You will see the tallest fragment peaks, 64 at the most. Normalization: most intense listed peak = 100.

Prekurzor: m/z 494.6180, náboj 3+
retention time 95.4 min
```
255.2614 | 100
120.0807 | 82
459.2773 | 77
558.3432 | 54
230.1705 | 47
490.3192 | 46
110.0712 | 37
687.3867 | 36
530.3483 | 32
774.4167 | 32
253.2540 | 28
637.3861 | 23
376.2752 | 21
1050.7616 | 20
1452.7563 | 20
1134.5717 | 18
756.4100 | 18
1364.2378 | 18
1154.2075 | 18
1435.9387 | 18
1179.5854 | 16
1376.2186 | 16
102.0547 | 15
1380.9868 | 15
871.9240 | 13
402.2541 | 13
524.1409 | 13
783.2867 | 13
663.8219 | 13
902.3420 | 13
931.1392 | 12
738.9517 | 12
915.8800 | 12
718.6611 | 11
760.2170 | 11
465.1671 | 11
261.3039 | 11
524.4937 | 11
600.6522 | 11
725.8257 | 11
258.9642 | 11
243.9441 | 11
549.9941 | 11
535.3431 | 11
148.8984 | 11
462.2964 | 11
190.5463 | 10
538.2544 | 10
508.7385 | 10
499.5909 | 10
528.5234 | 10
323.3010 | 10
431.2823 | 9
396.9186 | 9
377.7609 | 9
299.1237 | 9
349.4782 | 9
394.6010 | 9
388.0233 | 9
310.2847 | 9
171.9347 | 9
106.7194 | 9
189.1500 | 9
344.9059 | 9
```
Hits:
1. (+229.16)-ATGVESAFNK(+229.16) [0.99]
Modified residues: a TMT 6/10/11-plex tag on the N-terminus and a TMT 6/10/11-plex tag on K10
Theoretical neutral mass: 1480.8291 Da
Share of listed intensity explained: 41%
Backbone bonds with an ion: 8 of 9
Protein: Laminin, beta 1 (MGAL_10B068290, A0A8B6D042)
Position in protein: 1192-1201
Protein's organism: Mytilus galloprovincialis
Interpreted peaks: 102.0547 [imm E] | 120.0807 [imm F] | 230.1705 [intact tag] | 376.2752 [y1] | 402.2541 [b2] | 431.2823 [a3] | 459.2773 [b3] | 490.3192 [y2] | 530.3483 [a4] | 558.3432 [b4] | 637.3861 [y3] | 687.3867 [b5] | 756.4100 [b6-H2O] | 774.4167 [b6]

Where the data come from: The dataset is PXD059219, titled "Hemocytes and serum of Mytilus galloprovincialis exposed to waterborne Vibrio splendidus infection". The sample comes from Mytilus galloprovincialis. Protein cleavage by trypsin. What were the spectra measured on? LTQ Orbitrap Elite.